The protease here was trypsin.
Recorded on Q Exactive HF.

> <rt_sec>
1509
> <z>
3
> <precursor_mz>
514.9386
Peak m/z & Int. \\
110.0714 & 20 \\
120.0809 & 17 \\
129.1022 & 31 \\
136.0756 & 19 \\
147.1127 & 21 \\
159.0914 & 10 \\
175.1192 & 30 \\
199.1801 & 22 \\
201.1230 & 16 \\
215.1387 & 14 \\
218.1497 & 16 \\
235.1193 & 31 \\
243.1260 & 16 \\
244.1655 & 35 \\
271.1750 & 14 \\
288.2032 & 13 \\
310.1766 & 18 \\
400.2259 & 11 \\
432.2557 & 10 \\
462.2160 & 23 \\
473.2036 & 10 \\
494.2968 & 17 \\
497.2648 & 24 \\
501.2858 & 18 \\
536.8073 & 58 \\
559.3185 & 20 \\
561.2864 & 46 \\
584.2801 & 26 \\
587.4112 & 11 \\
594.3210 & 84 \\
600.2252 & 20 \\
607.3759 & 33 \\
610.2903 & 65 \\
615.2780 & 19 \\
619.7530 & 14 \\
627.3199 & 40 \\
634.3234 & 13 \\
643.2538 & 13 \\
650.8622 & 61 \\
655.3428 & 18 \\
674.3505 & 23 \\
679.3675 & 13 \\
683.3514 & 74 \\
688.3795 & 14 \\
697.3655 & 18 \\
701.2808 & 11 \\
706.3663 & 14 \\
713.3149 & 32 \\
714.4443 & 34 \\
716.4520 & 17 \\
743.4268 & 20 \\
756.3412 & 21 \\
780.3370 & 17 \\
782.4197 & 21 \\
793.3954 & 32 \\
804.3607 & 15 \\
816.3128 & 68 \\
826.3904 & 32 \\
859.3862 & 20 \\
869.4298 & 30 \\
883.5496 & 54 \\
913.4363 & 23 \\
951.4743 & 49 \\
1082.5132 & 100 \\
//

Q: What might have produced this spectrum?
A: ILPHMGGYIVEDAK - very strong, 99%

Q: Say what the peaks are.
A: 110.0714 (imm. H), 129.1022 (y1-H2O), 136.0756 (imm. Y), 147.1127 (y1), 199.1801 (a2), 201.1230 (y2-NH3), 218.1497 (y2), 462.2160 (y4), 561.2864 (y5), 610.2903 (y11++), 706.3663 (b7), 869.4298 (b8), 951.4743 (y9), 1082.5132 (y10)